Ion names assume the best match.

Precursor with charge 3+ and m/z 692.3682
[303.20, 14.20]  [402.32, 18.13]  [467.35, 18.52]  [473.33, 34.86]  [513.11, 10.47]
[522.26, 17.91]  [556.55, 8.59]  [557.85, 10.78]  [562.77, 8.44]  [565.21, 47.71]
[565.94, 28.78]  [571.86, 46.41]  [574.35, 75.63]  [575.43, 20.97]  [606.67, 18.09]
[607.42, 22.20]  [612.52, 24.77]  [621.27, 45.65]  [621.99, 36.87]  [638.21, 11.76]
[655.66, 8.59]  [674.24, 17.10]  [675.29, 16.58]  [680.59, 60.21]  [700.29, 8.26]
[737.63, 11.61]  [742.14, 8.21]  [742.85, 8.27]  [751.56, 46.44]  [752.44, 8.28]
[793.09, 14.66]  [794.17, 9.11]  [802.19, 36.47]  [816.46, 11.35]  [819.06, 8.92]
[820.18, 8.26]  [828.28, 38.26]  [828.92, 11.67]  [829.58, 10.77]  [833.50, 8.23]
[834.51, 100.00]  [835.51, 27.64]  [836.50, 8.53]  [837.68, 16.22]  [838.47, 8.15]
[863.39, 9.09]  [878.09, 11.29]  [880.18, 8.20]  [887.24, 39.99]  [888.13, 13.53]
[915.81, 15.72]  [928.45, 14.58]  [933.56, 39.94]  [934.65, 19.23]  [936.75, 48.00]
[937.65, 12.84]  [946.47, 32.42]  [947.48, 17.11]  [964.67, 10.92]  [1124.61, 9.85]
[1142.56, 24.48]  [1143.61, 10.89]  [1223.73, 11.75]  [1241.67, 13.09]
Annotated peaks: 303.20 is y3 +VGK, 402.32 is y4 +V, 473.33 is y5 +A, 574.35 is y6 +T, 834.51 is y8 +FL, 933.56 is y9 +V, 467.35 is y9 2+, 565.21 is y11 2+ +PV, 621.99 is y12 2+ +I, 946.47 is b8, 522.26 is b9 2+ +P, 1142.56 is b10 +V, 571.86 is b10 2+, 1241.67 is b11 +V, 621.27 is b11 2+, 751.56 is b13 2+ +FL, 802.19 is b14 2+ +T, 837.68 is b15 2+ +A, 887.24 is b16 2+ +V, 936.75 is b17 2+ +V, 700.29 is b6-H2O, 928.45 is b8-H2O, 562.77 is b10-H2O 2+, 793.09 is b14-H2O 2+, 878.09 is b16-H2O 2+, 575.43 is y6 iso1, 835.51 is y8 iso1, 934.65 is y9 iso1, 947.48 is b8 iso1, 1143.61 is b10 iso1
Hits:
#1 EDDETKDIPVVFLTAVVGK, confident
Formula: C93H151N21O32
Calculated monoisotopic mass: 2074.0834 Da
Precursor error: -0.3 ppm
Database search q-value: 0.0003

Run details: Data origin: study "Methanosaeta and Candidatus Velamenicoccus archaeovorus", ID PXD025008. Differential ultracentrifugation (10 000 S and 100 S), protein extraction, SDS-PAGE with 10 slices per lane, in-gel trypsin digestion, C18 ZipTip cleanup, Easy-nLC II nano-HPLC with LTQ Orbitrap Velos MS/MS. Sample conditions: run type: fraction series; organism: Methanosaeta and Candidatus Velamenicoccus archaeovorus (enrichment culture); material: cells; medium: methanogenic medium with limonene as carbon source; fraction: gel slice 10. Protein cleavage by trypsin. Acquisition: CID on LTQ Orbitrap Velos. Fragment m/z values are accurate only to about 0.5.